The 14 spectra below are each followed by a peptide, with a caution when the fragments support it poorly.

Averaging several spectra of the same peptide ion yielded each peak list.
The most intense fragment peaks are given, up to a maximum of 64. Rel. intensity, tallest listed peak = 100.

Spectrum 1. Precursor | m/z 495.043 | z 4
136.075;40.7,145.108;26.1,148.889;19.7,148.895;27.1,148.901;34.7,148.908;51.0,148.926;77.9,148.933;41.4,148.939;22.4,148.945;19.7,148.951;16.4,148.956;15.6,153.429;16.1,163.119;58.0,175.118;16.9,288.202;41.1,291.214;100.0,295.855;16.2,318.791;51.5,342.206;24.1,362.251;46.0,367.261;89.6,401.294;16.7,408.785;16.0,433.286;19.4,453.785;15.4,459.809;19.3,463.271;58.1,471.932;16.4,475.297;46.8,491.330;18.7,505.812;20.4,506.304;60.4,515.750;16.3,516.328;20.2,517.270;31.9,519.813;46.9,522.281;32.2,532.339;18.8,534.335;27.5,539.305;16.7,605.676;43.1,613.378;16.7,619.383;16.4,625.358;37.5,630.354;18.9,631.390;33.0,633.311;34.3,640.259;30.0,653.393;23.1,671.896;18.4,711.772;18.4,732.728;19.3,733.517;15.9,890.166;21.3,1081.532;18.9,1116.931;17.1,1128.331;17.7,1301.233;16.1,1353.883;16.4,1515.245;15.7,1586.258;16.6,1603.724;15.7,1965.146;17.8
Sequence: (+144.10)-EHK(+144.10)IELPNPPTAAK(+144.10), 99%
Calculated monoisotopic mass: 1976.1420 Da; Bond coverage: 9 of 13
Fragment matches: 291.214 -> y1; 362.251 -> y2; 433.286 -> y3; 534.335 -> y4; 631.390 -> y5; 342.206 -> b3++; 463.271 -> b5++; 519.813 -> b6++; 625.358 -> b8++; 539.305 -> b12+++; 516.328 -> y4-H2O; 613.378 -> y5-H2O; 145.108 -> cleaved tag

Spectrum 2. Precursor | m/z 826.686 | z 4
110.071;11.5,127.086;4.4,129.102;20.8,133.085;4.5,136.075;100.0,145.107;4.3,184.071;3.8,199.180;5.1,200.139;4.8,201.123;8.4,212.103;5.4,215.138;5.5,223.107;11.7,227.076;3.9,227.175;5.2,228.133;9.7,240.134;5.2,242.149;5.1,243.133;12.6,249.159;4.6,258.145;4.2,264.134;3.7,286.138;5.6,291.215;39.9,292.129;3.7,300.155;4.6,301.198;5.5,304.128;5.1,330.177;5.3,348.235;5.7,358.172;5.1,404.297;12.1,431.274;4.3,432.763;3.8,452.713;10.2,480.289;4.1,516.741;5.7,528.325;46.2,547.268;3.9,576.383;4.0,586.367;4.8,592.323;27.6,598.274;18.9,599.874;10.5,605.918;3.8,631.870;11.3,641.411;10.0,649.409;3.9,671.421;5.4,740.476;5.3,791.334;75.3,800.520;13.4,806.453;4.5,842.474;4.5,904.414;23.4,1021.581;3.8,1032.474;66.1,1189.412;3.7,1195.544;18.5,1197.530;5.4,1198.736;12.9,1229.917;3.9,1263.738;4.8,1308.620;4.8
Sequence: (+144.10)-ELC(+57.02)DEIQYLLEAASYVGEIVK(+144.10)PM(+15.99)GK(+144.10), 99%
Calculated monoisotopic mass: 3302.7144 Da; Bond coverage: 12 of 24
Fragment matches: 291.215 -> y1; 348.235 -> y2; 592.323 -> y4; 432.763 -> y5++; 631.870 -> y9++; 806.453 -> y12++; 547.268 -> b3; 791.334 -> b5; 904.414 -> b6; 1032.474 -> b7; 1195.544 -> b8; 1308.620 -> b9; 431.274 -> y3-CH4SO; 528.325 -> y4-CH4SO; 800.520 -> y5-CH4SO; 1198.736 -> y9-CH4SO; 599.874 -> y9-CH4SO++; 199.180 -> int LL-CO; 215.138 -> int EI-CO; 227.175 -> int LL; 242.149 -> int IQ; 243.133 -> int EI; 264.134 -> int QY-CO; 286.138 -> int VGE; 292.129 -> int QY; 300.155 -> int GEI; 136.075 -> Y immonium; 145.107 -> cleaved tag

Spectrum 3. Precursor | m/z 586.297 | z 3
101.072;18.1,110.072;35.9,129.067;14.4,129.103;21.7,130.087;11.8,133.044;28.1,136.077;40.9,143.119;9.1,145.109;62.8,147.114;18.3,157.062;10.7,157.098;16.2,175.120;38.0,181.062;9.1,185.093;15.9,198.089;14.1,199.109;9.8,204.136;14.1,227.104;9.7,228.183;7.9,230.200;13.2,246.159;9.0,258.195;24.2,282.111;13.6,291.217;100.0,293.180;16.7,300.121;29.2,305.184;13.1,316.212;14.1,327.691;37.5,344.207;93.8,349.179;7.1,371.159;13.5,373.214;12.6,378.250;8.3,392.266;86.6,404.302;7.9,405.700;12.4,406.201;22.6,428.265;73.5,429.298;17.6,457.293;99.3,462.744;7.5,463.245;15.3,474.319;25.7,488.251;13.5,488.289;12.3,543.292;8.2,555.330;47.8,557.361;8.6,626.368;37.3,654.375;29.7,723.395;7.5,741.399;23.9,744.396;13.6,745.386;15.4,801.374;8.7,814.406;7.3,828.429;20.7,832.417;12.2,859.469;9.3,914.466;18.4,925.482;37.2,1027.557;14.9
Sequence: (+144.10)-AGALQC(+57.02)SPSDAYTK(+144.10), 99%
Calculated monoisotopic mass: 1755.8705 Da; Bond coverage: 10 of 13
Fragment matches: 291.217 -> y1; 392.266 -> y2; 555.330 -> y3; 626.368 -> y4; 741.399 -> y5; 828.429 -> y6; 925.482 -> y7; 463.245 -> y7++; 344.207 -> b3; 457.293 -> b4; 745.386 -> b6; 832.417 -> b7; 406.201 -> y6-NH3++; 814.406 -> b7-H2O; 316.212 -> a3; 429.298 -> a4; 129.067 -> int GA; 157.098 -> int SP-CO; 185.093 -> int SP; 282.111 -> int PSD-H2O; 300.121 -> int PSD; 371.159 -> int PSDA; 101.072 -> Q immonium; 133.044 -> C(cam) immonium; 136.077 -> Y immonium; 145.109 -> cleaved tag

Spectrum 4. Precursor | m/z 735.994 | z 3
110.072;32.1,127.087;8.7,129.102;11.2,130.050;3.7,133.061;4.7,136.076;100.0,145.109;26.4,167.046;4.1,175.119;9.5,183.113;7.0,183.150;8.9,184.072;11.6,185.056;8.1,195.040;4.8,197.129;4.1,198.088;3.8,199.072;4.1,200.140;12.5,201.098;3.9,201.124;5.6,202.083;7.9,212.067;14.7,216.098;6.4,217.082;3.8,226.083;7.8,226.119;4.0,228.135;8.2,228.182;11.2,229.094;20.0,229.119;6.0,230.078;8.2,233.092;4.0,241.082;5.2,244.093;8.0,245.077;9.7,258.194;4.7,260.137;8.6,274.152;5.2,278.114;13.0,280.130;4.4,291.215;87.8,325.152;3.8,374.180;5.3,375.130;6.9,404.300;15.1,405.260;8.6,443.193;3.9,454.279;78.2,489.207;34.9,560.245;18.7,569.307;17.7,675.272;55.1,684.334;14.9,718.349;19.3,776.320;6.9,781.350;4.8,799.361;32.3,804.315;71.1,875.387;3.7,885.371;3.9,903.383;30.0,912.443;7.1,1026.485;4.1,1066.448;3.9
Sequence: (+144.10)-DNDADEVYNNIDDDYK(+144.10), 99%
Calculated monoisotopic mass: 2204.9589 Da; Bond coverage: 15 of 15
Fragment matches: 291.215 -> y1; 454.279 -> y2; 569.307 -> y3; 684.334 -> y4; 799.361 -> y5; 912.443 -> y6; 1026.485 -> y7; 260.137 -> b1; 374.180 -> b2; 489.207 -> b3; 560.245 -> b4; 675.272 -> b5; 804.315 -> b6; 903.383 -> b7; 1066.448 -> b8; 781.350 -> y5-H2O; 885.371 -> b7-H2O; 776.320 -> a6; 875.387 -> a7; 200.140 -> int NI-CO; 201.098 -> int NN-CO; 201.124 -> int EV-CO; 202.083 -> int ND-CO; 217.082 -> int DE-CO; 228.135 -> int NI; 229.094 -> int NN; 229.119 -> int EV; 230.078 -> int ND; 245.077 -> int DE; 278.114 -> int YN; 136.076 -> Y immonium; 145.109 -> cleaved tag

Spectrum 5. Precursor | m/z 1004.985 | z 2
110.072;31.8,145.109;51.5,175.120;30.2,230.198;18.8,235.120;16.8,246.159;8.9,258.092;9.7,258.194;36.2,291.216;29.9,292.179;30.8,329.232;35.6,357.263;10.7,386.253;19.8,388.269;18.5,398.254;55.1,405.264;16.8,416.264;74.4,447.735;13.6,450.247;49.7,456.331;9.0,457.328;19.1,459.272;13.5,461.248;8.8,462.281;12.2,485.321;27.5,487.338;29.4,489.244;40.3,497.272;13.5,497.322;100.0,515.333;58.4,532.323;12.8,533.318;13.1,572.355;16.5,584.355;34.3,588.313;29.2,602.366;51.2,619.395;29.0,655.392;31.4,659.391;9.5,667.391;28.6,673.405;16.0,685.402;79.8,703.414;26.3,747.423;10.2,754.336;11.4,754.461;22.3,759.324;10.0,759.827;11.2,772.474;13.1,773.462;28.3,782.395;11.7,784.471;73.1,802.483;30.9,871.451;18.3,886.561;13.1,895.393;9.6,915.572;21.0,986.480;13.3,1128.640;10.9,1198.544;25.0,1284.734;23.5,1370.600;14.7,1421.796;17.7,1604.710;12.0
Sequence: (+144.10)-FLPHGDGFVSGGEDGFAR, 90%
Calculated monoisotopic mass: 2007.9561 Da; Bond coverage: 9 of 17
Fragment matches: 175.120 -> y1; 246.159 -> y2; 450.247 -> y4; 895.393 -> y9; 1198.544 -> y12; 1370.600 -> y14; 754.336 -> y15++; 1604.710 -> y16; 292.179 -> b1; 405.264 -> b2; 110.072 -> H immonium; 145.109 -> cleaved tag

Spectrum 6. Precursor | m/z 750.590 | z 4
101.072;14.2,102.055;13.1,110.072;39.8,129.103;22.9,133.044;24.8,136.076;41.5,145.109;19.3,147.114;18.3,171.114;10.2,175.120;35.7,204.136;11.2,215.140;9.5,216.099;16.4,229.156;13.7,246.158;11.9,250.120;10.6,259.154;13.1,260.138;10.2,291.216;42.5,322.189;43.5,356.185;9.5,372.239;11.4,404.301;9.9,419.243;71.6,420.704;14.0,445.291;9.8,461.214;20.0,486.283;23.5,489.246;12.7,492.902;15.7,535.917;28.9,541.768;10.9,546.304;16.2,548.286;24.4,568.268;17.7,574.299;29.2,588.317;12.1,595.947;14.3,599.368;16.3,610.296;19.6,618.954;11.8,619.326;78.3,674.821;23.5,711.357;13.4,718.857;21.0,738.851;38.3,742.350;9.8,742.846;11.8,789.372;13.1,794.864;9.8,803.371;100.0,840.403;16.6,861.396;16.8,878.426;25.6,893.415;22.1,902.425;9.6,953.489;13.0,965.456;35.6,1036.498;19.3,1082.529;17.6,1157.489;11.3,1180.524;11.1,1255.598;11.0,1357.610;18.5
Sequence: (+144.10)-DSNIHELEHEQEPTC(+57.02)ASQMAEPFR, 99%
Calculated monoisotopic mass: 2998.3307 Da; Bond coverage: 21 of 23
Fragment matches: 175.120 -> y1; 322.189 -> y2; 419.243 -> y3; 548.286 -> y4; 619.326 -> y5; 878.426 -> y7; 965.456 -> y8; 1036.498 -> y9; 260.138 -> b1; 461.214 -> b3; 574.299 -> b4; 711.357 -> b5; 356.185 -> b5++; 840.403 -> b6; 420.704 -> b6++; 953.489 -> b7; 1082.529 -> b8; 541.768 -> b8++; 610.296 -> b9++; 674.821 -> b10++; 738.851 -> b11++; 492.902 -> b11+++; 803.371 -> b12++; 535.917 -> b12+++; 568.268 -> b13+++; 902.425 -> b14++; 861.396 -> y7-NH3; 794.864 -> b12-NH3++; 546.304 -> a4; 216.099 -> int SQ; 101.072 -> Q immonium; 102.055 -> E immonium; 110.072 -> H immonium; 133.044 -> C(cam) immonium; 145.109 -> cleaved tag

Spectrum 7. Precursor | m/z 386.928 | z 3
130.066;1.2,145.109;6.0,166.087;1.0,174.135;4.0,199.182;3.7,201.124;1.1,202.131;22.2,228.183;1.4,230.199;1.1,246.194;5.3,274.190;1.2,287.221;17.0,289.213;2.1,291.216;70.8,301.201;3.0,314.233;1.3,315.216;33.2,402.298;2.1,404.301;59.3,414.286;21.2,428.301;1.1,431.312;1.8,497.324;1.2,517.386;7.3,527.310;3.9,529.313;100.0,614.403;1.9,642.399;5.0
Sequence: (+144.10)-GIVDILLK(+144.10), 99%
Calculated monoisotopic mass: 1157.7627 Da; Bond coverage: 7 of 7
Fragment matches: 291.216 -> y1; 404.301 -> y2; 517.386 -> y3; 202.131 -> b1; 315.216 -> b2; 414.286 -> b3; 529.313 -> b4; 642.399 -> b5; 274.190 -> y1-NH3; 174.135 -> a1; 287.221 -> a2; 614.403 -> a5; 145.109 -> cleaved tag

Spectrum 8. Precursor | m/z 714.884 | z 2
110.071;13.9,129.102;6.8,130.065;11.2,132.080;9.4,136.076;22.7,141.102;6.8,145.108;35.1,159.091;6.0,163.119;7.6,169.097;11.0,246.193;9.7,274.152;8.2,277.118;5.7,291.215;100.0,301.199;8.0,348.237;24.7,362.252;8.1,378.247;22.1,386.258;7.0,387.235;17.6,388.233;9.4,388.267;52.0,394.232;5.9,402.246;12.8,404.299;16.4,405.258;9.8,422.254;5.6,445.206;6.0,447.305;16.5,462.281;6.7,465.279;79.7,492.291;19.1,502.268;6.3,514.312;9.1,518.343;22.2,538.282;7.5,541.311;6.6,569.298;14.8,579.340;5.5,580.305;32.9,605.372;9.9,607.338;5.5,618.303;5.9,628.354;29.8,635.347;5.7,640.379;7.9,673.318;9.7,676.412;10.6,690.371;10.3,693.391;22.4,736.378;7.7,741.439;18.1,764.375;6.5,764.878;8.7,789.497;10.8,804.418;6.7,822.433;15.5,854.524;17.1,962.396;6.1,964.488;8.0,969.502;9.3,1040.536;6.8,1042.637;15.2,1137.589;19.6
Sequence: (+144.10)-FPAFELDSSK(+144.10), 99%
Calculated monoisotopic mass: 1427.7540 Da; Bond coverage: 9 of 9
Fragment matches: 291.215 -> y1; 378.247 -> y2; 465.279 -> y3; 580.305 -> y4; 693.391 -> y5; 822.433 -> y6; 969.502 -> y7; 1040.536 -> y8; 1137.589 -> y9; 569.298 -> y9++; 607.338 -> b4; 736.378 -> b5; 964.488 -> b7; 804.418 -> y6-H2O; 579.340 -> a4; 445.206 -> int PAFE; 673.318 -> int PAFELD; 145.108 -> cleaved tag

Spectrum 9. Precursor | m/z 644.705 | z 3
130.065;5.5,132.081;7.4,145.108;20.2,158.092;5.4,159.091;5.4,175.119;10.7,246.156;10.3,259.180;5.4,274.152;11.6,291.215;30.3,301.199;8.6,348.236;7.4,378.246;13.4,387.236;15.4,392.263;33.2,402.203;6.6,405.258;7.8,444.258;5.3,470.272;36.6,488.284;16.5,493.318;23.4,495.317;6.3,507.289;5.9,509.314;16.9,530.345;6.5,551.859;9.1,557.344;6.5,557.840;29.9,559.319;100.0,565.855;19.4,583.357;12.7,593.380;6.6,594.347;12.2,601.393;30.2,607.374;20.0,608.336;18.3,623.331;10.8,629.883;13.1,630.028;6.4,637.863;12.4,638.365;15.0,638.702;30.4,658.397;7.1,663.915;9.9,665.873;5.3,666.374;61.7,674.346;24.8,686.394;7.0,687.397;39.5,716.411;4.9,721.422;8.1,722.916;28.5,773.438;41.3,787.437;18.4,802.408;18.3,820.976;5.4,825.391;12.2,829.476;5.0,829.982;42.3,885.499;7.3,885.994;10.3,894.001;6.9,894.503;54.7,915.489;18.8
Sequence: (+144.10)-ELTIGSK(+144.10)LQDAEIAR, 99%
Calculated monoisotopic mass: 1931.0931 Da; Bond coverage: 14 of 14
Fragment matches: 175.119 -> y1; 246.156 -> y2; 559.319 -> y5; 674.346 -> y6; 802.408 -> y7; 915.489 -> y8; 594.347 -> y9++; 637.863 -> y10++; 666.374 -> y11++; 773.438 -> y13++; 829.982 -> y14++; 274.152 -> b1; 387.236 -> b2; 488.284 -> b3; 509.314 -> b7++; 565.855 -> b8++; 629.883 -> b9++; 687.397 -> b10++; 722.916 -> b11++; 787.437 -> b12++; 158.092 -> y1-NH3; 820.976 -> y14-H2O++; 470.272 -> b3-H2O; 583.357 -> b4-H2O; 557.344 -> b8-NH3++; 638.702 -> parent-H2O+++; 530.345 -> int IGSK(+144.10); 145.108 -> cleaved tag; 638.365 -> y10++ isotope

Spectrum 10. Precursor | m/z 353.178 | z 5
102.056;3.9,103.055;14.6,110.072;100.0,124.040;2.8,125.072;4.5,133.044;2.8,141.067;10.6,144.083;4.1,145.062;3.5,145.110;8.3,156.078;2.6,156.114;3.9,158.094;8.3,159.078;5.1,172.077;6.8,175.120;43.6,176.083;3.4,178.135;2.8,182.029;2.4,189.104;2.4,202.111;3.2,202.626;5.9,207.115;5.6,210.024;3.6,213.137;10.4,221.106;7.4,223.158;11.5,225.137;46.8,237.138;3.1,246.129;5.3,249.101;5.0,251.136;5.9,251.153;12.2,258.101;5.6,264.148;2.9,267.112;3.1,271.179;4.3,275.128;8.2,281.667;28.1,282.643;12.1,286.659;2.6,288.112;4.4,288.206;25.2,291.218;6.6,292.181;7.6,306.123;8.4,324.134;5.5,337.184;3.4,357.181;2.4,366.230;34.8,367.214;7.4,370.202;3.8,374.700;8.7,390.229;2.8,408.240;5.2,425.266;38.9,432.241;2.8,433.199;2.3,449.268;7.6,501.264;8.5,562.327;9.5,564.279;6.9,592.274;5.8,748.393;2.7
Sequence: (+144.10)-FGTC(+57.02)IGSFGEHHLR, 90%
Calculated monoisotopic mass: 1760.8539 Da; Bond coverage: 6 of 13
Fragment matches: 175.120 -> y1; 288.206 -> y2; 425.266 -> y3; 213.137 -> y3++; 562.327 -> y4; 281.667 -> y4++; 748.393 -> y6; 374.700 -> y6++; 292.181 -> b1; 158.094 -> y1-NH3; 271.179 -> y2-NH3; 408.240 -> y3-NH3; 337.184 -> y5-H2O++; 432.241 -> b3-H2O; 592.274 -> b4-H2O; 141.067 -> int GT-H2O; 145.062 -> int GS; 159.078 -> int GT; 223.158 -> int HL-CO; 249.101 -> int EH-H2O; 251.153 -> int HL; 267.112 -> int EH; 275.128 -> int HH; 306.123 -> int GEH-H2O; 324.134 -> int GEH; 102.056 -> E immonium; 110.072 -> H immonium; 133.044 -> C(cam) immonium; 145.110 -> cleaved tag

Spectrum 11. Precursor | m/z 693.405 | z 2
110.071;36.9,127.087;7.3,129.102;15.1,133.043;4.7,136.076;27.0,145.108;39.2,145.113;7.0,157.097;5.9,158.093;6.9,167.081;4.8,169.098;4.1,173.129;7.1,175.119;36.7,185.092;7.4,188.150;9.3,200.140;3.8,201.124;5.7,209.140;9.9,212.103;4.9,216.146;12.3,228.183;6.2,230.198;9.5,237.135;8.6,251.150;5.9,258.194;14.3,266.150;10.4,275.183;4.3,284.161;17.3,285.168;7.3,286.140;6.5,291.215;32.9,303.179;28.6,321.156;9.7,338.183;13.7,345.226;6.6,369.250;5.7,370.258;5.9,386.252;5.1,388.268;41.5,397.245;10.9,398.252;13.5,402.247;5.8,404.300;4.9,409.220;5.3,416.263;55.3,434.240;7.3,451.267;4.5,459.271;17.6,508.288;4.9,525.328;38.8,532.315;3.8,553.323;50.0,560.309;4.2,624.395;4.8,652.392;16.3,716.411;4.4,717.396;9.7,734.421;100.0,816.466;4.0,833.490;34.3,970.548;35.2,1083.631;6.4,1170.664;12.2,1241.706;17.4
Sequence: (+144.10)-ASLHVPSVLYR, 99%
Calculated monoisotopic mass: 1384.7949 Da; Bond coverage: 8 of 10; Source protein: High molecular weight rhoptry protein 3 (RhopH3, Q8I395); Protein positions: 539-549
Fragment matches: 175.119 -> y1; 338.183 -> y2; 451.267 -> y3; 734.421 -> y6; 833.490 -> y7; 970.548 -> y8; 1083.631 -> y9; 1170.664 -> y10; 216.146 -> b1; 303.179 -> b2; 416.263 -> b3; 553.323 -> b4; 652.392 -> b5; 158.093 -> y1-NH3; 321.156 -> y2-NH3; 434.240 -> y3-NH3; 716.411 -> y6-H2O; 717.396 -> y6-NH3; 816.466 -> y7-NH3; 285.168 -> b2-H2O; 398.252 -> b3-H2O; 459.271 -> b8-H2O++; 188.150 -> a1; 275.183 -> a2; 388.268 -> a3; 525.328 -> a4; 624.395 -> a5; 157.097 -> int PS-CO; 167.081 -> int PS-H2O; 173.129 -> int SL-CO; 185.092 -> int PS; 201.124 -> int SL; 209.140 -> int HV-CO; 237.135 -> int HV; 251.150 -> int LH; 266.150 -> int VPS-H2O; 284.161 -> int VPS; 397.245 -> int PSVL; 560.309 -> int PSVLY; 110.071 -> H immonium; 136.076 -> Y immonium; 145.108 -> cleaved tag

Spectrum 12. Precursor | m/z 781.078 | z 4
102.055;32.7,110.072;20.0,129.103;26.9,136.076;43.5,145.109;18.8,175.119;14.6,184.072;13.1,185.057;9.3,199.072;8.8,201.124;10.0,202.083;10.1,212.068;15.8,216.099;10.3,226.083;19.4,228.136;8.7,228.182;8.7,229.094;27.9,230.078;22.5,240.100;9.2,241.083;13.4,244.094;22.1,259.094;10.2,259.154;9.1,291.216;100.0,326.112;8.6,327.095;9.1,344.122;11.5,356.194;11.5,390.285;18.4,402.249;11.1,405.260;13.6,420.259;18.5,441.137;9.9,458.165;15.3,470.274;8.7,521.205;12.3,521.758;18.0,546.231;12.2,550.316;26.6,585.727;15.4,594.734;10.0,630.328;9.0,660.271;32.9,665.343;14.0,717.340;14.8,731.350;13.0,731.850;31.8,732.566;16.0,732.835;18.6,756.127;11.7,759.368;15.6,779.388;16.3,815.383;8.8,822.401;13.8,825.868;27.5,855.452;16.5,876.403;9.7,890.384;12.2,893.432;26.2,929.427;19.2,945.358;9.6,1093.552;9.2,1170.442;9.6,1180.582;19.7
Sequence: (+144.10)-DDGNNS(+79.97)SENEVGGNNDVSSLNNDC(+57.02)VK(+144.10), 55%; else (+144.10)-DDGNNSS(+79.97)ENEVGGNNDVSSLNNDC(+57.02)VK(+144.10), 35%
Localization is not certain.
Fragment matches for the first candidate: 291.216 -> y1; 390.285 -> y2; 550.316 -> y3; 665.343 -> y4; 779.388 -> y5; 893.432 -> y6; 1093.552 -> y8; 1180.582 -> y9; 546.231 -> b4; 660.271 -> b5; 876.403 -> y6-NH3; 229.094 -> int GGN; 344.122 -> int NND; 102.055 -> E immonium; 145.109 -> cleaved tag

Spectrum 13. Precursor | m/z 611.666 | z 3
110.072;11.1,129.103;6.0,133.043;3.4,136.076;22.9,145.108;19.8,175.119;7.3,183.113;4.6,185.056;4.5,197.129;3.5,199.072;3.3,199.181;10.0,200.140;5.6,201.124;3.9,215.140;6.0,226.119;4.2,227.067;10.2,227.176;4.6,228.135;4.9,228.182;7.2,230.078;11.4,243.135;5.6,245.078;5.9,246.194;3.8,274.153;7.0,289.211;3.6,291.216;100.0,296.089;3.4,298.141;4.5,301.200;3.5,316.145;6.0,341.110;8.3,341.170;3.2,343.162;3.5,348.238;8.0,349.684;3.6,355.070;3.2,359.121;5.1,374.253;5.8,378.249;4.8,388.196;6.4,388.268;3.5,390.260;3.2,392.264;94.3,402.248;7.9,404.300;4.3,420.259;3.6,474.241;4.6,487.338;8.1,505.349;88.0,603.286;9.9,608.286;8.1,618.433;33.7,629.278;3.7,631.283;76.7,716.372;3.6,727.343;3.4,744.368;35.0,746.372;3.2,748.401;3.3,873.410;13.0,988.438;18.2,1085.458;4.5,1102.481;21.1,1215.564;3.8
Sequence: (+144.10)-ENNEIEDNLILTK(+144.10), 99%
Calculated monoisotopic mass: 1831.9771 Da; Bond coverage: 11 of 12
Fragment matches: 291.216 -> y1; 392.264 -> y2; 505.349 -> y3; 618.433 -> y4; 274.153 -> b1; 388.196 -> b2; 631.283 -> b4; 744.368 -> b5; 873.410 -> b6; 988.438 -> b7; 1102.481 -> b8; 1215.564 -> b9; 374.253 -> y2-H2O; 487.338 -> y3-H2O; 727.343 -> b5-NH3; 1085.458 -> b8-NH3; 474.241 -> a3; 603.286 -> a4; 716.372 -> a5; 197.129 -> int LT-H2O; 199.181 -> int LI-CO; 200.140 -> int NL-CO; 215.140 -> int LT; 227.067 -> int ED-H2O; 227.176 -> int LI; 228.135 -> int NL; 230.078 -> int DN; 243.135 -> int EI; 245.078 -> int ED; 341.110 -> int EDN-H2O; 343.162 -> int DNL; 359.121 -> int EDN; 145.108 -> cleaved tag

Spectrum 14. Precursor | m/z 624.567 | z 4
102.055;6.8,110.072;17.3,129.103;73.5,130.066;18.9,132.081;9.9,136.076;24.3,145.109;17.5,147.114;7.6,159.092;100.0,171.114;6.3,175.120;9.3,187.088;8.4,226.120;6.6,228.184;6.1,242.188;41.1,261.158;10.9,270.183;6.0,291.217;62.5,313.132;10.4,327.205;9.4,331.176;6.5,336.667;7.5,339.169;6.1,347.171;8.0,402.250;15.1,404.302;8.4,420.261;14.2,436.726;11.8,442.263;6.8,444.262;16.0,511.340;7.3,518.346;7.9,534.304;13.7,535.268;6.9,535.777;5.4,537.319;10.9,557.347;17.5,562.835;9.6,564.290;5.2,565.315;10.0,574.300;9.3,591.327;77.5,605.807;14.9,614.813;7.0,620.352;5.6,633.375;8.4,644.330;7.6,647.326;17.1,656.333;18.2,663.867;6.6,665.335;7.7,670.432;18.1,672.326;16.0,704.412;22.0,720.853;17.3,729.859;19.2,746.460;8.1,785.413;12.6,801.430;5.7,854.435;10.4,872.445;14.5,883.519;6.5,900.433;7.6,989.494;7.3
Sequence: (+144.10)-EGFGHLSPTGTTEFWLGNEK(+144.10), 99%
Calculated monoisotopic mass: 2494.2372 Da; Bond coverage: 15 of 19
Fragment matches: 291.217 -> y1; 420.261 -> y2; 534.304 -> y3; 591.327 -> y4; 704.412 -> y5; 331.176 -> b2; 535.268 -> b4; 672.326 -> b5; 336.667 -> b5++; 785.413 -> b6; 872.445 -> b7; 436.726 -> b7++; 535.777 -> b9++; 564.290 -> b10++; 614.813 -> b11++; 665.335 -> b12++; 729.859 -> b13++; 402.250 -> y2-H2O; 574.300 -> y4-NH3; 854.435 -> b7-H2O; 605.807 -> b11-H2O++; 656.333 -> b12-H2O++; 720.853 -> b13-H2O++; 644.330 -> a5; 171.114 -> int LG; 102.055 -> E immonium; 110.072 -> H immonium; 159.092 -> W immonium; 145.109 -> cleaved tag

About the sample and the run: The sample derives from Plasmodium falciparum. How were the ions fragmented? By HCD.